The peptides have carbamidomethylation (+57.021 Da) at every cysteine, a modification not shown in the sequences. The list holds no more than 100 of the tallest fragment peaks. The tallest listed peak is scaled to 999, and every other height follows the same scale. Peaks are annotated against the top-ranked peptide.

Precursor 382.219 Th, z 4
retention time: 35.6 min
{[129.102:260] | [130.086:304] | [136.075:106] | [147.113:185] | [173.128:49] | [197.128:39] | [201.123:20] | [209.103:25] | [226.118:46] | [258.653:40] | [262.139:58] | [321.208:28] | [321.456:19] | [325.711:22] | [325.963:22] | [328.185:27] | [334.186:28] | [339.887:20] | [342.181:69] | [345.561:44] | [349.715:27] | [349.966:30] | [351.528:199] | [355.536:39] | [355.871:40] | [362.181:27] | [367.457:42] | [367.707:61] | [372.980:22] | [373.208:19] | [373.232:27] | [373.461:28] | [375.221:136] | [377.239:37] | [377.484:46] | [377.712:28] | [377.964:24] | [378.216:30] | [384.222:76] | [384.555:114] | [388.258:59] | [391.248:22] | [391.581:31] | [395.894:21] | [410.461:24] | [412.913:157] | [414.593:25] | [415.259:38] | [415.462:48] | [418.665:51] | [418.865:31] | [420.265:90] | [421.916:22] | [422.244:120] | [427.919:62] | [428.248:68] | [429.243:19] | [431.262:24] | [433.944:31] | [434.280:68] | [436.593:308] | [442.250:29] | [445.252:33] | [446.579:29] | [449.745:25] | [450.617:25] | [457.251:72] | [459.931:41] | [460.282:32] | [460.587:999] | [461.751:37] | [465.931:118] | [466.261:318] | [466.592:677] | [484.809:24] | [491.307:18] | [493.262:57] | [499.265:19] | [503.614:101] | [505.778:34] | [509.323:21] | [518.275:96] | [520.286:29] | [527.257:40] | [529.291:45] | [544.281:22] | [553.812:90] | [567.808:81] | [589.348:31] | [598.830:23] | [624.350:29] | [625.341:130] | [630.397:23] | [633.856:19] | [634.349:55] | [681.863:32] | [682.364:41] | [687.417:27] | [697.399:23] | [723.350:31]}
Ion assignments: 147.113 -> y1 +K | 262.139 -> y2 +D | 375.221 -> y3 +L | 630.397 -> y5 +RV | 687.417 -> y6 +G | 395.894 -> y11^3+ | 527.257 -> b5 | 342.181 -> b6^2+ +R | 351.528 -> b10^3+ | 384.555 -> b11^3+ +V | 422.244 -> b12^3+ +L | 460.587 -> b13^3+ +D | 129.102 -> y1-18 | 130.086 -> y1-17 | 491.307 -> y9-18^2+ | 723.350 -> b7-17 | 362.181 -> b7-17^2+ | 518.275 -> b10-17^2+ | 567.808 -> b11-17^2+ | 624.350 -> b12-17^2+ | 681.863 -> b13-17^2+ | 499.265 -> a5 | 377.712 -> p-18^4+ | 377.964 -> p-17^4+ | 328.185 -> internal VLD | 378.216 -> p-17^4+ 13C | 682.364 -> b13-17^2+ 13C
Matches:
1. [Acetyl]-AARGERGVGRVLDK | near certain
PTMs: acetylation on the N-terminus | Share of listed intensity explained: 41% | Backbone bonds with an ion: 9 of 13 | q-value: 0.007 | Species: Trichoplusia ni

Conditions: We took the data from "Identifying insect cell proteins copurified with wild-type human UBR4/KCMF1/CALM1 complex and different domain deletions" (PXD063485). The biological material was derived from Trichoplusia ni. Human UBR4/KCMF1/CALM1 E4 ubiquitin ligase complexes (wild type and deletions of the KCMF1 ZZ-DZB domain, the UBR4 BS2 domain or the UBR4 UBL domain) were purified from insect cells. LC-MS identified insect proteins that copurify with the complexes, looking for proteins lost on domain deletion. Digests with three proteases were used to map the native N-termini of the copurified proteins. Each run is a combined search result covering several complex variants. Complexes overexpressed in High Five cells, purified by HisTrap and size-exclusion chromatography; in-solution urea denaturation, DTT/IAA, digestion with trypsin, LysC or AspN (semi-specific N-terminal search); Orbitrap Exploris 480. Experimental condition: strain: High Five cells; material: purified recombinant human UBR4/KCMF1/CALM1 complex with copurified insect proteins; extract: HisTrap affinity and size-exclusion purification. The protease used was trypsin. Spectra were acquired by HCD fragmentation; the instrument was Orbitrap Exploris 480.